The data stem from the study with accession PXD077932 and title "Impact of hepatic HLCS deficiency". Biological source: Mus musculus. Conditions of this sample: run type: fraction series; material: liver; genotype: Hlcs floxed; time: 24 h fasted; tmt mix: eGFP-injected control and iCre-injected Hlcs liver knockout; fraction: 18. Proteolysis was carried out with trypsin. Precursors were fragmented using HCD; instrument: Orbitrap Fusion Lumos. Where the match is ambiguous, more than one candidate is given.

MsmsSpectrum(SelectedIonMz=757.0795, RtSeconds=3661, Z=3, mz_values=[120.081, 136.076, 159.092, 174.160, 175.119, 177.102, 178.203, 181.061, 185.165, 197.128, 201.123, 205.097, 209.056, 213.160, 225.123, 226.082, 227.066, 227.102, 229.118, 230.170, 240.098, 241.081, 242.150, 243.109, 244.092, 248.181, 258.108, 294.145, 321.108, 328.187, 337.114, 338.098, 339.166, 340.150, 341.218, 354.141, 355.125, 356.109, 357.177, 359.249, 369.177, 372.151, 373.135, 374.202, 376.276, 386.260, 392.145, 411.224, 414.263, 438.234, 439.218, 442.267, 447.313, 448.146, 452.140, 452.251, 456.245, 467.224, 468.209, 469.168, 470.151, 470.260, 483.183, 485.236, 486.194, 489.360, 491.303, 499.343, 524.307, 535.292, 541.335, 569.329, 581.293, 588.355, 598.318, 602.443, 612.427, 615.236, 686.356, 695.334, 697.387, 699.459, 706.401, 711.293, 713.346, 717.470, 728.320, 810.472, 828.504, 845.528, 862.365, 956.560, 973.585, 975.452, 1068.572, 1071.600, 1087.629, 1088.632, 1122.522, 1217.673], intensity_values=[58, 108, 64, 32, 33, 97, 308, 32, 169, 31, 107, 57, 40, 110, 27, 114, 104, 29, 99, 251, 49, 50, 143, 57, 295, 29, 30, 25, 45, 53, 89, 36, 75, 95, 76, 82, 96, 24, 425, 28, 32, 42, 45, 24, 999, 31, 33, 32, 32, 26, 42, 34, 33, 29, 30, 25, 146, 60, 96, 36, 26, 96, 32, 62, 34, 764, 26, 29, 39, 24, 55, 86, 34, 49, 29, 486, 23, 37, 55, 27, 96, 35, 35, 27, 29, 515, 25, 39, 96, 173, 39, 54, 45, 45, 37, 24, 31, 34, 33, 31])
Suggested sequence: VLQDLQLDQENQQDLLK[+229.1629] - 99%
Modified residues: a TMT 6/10/11-plex tag on K17 | Molecular formula: C95[13C]4H166N25[15N]O34 | Precursor mass error: +0.1 ppm | Intensity explained: 68% | Protein's organism: Mus musculus | Observed mass: 2268.217 Da
Fragment assignments: a2 at 185.165; internal-DL-CO at 201.123; b2 at 213.160; internal-DL at 229.118; cleaved tag at 230.170; internal-QE-H2O at 240.098; internal-LQ at 242.150; internal-NQ at 243.109; internal-QD at 244.092; internal-QE at 258.108; b3 at 341.218; internal-QEN-H2O at 354.141; internal-DQE-H2O at 355.125; internal-LQD at 357.177; y1-NH3 at 359.249; internal-QEN at 372.151; internal-DQE at 373.135; y1 at 376.276; y5-H2O++ at 414.263; b4-H2O at 438.234; b4-NH3 at 439.218; b4 at 456.245; internal-LQDL at 470.260; internal-QDLQ at 485.236; internal-NQQD at 486.194; y2 at 489.360; a5 at 541.335; b5 at 569.329; y3 at 602.443; b6 at 697.387; y4-H2O at 699.459; y4 at 717.470; b7 at 810.472; y5-NH3 at 828.504; y5 at 845.528; y6-NH3 at 956.560; y6 at 973.585; y7 at 1087.629; y7 M+1 at 1088.632